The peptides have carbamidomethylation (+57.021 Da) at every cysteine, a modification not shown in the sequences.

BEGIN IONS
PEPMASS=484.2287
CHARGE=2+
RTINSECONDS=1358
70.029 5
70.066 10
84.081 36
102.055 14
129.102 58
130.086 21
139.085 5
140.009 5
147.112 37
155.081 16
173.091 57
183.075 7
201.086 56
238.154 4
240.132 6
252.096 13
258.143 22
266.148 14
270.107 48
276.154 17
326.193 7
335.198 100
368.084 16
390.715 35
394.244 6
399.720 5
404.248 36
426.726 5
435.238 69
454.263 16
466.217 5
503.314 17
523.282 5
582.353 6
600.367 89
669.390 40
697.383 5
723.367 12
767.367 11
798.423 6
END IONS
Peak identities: y1+ +K (147.112), y2+ +E (276.154), y3+ +K (404.248), y4+ +V (503.314), y5+ +P (600.367), y6+ +S[Phospho] (767.367), b2+ +AE (201.086), b3+ +S[Phospho] (368.084), y1-H2O+ (129.102), y1-NH3+ (130.086), y2-H2O+ (258.143), y5-H2O+ (582.353), y6-H3PO4+ (669.390), y6-H3PO4++ (335.198), y7-H3PO4+ (798.423), y7-H3PO4++ (399.720), b2-H2O+ (183.075), b3-H3PO4+ (270.107), b7-H3PO4+ (723.367), a2+ (173.091), parent-H3PO4++ (435.238), int(PVKE) (454.263), Imm-P (70.066), Imm-K-NH3 (84.081), Imm-E (102.055)
Likeliest peptide: AES[Phospho]PVKEK - 99%
PTMs: phosphorylation on S3
Molecular formula: C38H67N10O17P
Calculated monoisotopic mass: 966.4423 Da
Bonds covered: 6 of 7
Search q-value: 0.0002
Precursor neutral mass: 966.443 Da
Order not fixed by the main ion series: A1-E2

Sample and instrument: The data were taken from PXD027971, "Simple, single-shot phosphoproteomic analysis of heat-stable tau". Organisms in this study: Macaca mulatta and Rattus norvegicus. Proteolysis: trypsin. Mass spectrometer: Q Exactive.